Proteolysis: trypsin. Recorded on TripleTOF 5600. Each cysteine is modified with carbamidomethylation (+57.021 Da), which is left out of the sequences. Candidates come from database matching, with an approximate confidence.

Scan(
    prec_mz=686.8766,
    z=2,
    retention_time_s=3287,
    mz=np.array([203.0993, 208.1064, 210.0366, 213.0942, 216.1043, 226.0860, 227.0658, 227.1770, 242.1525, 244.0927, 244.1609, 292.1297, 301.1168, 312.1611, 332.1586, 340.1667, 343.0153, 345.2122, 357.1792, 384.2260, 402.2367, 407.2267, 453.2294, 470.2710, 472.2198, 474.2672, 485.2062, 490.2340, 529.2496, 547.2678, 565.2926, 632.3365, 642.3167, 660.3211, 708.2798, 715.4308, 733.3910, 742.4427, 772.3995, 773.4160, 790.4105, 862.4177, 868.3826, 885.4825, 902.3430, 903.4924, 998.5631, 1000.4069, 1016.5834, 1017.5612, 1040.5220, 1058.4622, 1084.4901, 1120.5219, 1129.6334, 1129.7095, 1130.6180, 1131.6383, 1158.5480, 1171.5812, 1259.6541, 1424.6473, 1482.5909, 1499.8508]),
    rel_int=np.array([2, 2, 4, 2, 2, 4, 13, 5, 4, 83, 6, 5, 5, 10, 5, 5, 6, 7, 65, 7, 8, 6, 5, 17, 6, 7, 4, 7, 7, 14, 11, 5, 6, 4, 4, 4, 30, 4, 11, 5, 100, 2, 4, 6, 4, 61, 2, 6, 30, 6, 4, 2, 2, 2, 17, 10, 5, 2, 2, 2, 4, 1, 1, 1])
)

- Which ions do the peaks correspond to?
  m/z 244.1609: y2 +PK
m/z 345.2122: y3 +T
m/z 402.2367: y4 +G
m/z 565.2926: y5 +Y
m/z 733.3910: y7 +PA
m/z 790.4105: y8 +G
m/z 903.4924: y9 +L
m/z 1016.5834: y10 +L
m/z 244.0927: b2 +DQ
m/z 357.1792: b3 +L
m/z 384.2260: y4-H2O
m/z 772.3995: y8-H2O
m/z 885.4825: y9-H2O
m/z 998.5631: y10-H2O
m/z 226.0860: b2-H2O
m/z 227.0658: b2-NH3
m/z 453.2294: b4-NH3
m/z 227.1770: int(LL)
m/z 292.1297: int(AYG)
m/z 332.1586: int(PAY)

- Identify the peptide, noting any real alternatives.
  DQLLLGPAYGTPK
Certainty: 99%

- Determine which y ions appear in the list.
  y2, y3, y4, y5, y7, y8, y9 and y10.

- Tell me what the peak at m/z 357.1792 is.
  mz=357.1792; ion=b3; description=the first 3 residues (DQL), charge 1+